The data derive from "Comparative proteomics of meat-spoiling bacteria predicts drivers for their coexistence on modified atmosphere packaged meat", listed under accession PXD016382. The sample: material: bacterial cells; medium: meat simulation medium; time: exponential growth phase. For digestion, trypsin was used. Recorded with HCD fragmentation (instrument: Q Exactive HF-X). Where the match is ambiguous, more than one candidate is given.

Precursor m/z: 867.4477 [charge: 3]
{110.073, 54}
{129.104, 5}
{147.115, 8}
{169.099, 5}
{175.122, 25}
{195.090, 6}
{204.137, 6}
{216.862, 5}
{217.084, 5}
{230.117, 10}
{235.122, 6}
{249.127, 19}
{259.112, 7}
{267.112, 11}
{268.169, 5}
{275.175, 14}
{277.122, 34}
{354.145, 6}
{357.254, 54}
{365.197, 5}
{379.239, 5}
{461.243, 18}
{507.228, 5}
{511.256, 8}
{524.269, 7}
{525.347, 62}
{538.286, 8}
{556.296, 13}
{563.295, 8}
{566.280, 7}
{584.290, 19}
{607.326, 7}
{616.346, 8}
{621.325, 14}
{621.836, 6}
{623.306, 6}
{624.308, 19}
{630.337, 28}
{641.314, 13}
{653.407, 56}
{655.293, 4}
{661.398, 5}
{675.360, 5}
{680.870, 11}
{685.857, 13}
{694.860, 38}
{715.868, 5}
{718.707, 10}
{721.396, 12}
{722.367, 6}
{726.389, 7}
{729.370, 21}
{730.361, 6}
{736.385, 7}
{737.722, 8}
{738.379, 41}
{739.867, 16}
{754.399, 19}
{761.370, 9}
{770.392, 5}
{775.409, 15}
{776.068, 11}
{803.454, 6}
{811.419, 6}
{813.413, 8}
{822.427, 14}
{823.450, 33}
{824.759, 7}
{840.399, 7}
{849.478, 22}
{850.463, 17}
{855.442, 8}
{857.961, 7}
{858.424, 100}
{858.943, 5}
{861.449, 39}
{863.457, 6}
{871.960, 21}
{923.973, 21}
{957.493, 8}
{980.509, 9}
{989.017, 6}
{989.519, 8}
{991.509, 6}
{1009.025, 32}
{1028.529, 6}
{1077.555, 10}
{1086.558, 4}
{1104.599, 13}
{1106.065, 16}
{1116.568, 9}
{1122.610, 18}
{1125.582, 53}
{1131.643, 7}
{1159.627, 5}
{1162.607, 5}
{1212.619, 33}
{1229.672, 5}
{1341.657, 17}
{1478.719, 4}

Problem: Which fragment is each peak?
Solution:
  147.12 y(1)+
  204.14 y(2)+
  275.18 y(3)+
  461.24 y(5)+
  624.31 y(6)+
  761.37 y(7)+
  858.42 y(8)+
  957.49 y(9)+
  1028.53 y(10)+
  1125.58 y(11)+
  563.30 y(11)++
  1212.62 y(12)+
  1341.66 y(13)+
  1478.72 y(14)+
  739.87 y(14)++
  923.97 y(18)++
  980.51 y(19)++
  1009.03 y(20)++
  1077.56 y(21)++
  1106.07 y(22)++
  1162.61 y(23)++
  775.41 y(23)+++
  277.12 b(2)+
  584.29 b(5)+
  641.31 b(6)+
  754.40 b(7)+
  811.42 b(8)+
  1122.61 b(11)+
  630.34 b(12)++
  694.86 b(13)++
  738.38 b(14)++
  822.43 b(16)++
  871.96 b(17)++
  989.02 b(19)++
  129.10 y(1)-H2O+
  259.11 b(2)-H2O+
  566.28 b(5)-H2O+
  623.31 b(6)-H2O+
  736.39 b(7)-H2O+
  991.51 b(10)-H2O+
  1104.60 b(11)-H2O+
  685.86 b(13)-H2O++
  729.37 b(14)-H2O++
  813.41 b(16)-H2O++
  249.13 a(2)+
  556.30 a(5)+
  861.45 precursor-H2O+++
  169.10 internal PA
  195.09 internal GH
  217.08 internal ES
  235.12 internal PH
  267.11 internal HE
  268.17 internal IGP
  354.15 internal HES
  365.20 internal IGHG
  655.29 internal PHYGEA
  110.07 imm(H)
  989.52 b(19)++ 13C

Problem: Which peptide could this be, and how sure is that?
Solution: EFIGHGIGPTIHESPAVPHYGEAGK
Assignment confidence: confident, 99%